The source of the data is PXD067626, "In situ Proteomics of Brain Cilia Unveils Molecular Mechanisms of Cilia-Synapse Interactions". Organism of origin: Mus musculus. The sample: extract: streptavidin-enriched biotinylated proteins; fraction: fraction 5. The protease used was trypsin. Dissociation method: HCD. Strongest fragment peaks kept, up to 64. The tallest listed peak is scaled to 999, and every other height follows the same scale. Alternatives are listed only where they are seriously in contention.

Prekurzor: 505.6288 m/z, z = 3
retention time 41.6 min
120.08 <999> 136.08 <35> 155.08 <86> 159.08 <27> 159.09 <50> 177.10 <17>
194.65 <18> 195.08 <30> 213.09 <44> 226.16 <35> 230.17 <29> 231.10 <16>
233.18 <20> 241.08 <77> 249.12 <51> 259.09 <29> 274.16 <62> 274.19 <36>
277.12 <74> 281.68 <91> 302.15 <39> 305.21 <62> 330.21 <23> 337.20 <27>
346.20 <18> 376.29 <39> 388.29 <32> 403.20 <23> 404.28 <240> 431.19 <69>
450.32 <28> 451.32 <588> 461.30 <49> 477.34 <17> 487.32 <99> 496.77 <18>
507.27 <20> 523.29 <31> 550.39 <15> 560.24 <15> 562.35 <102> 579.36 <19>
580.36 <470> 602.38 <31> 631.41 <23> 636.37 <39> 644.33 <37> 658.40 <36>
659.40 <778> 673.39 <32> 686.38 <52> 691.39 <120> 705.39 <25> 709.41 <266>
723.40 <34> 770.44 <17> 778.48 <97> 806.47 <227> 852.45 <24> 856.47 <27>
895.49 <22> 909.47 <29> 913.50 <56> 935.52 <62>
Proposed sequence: (tmtpro)-VTPGFEEK(tmtpro)
Confidence: almost certain, 99%
Elemental formula: C57[13C]14H113N11[15N]4O20; Intensity explained: 84%; Backbone bonds with an ion: 6 of 7; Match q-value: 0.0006; From protein: Malonate--CoA ligase ACSF3, mitochondrial (Acsf3, Q3URE1); Residues the ladder does not order: T2-P3
Annotation:
120.08	imm. F
155.08	int PG
226.16	y1++
231.10	int EE-CO
241.08	int EE-H2O
249.12	int FE-CO
259.09	int EE
277.12	int FE
281.68	y2-H2O++
302.15	int PGF
305.21	intact tag
346.20	y3-H2O++
376.29	a1
403.20	int TPGF
404.28	b1
431.19	int PGFE
451.32	y1
477.34	a2
487.32	b2-H2O
496.77	y6-H2O++
560.24	int PGFEE
562.35	y2-H2O
580.36	y2
602.38	b3
631.41	a4
659.40	b4
691.39	y3-H2O
709.41	y3
778.48	a5
806.47	b5
856.47	y4
895.49	y5-H2O
913.50	y5
935.52	b6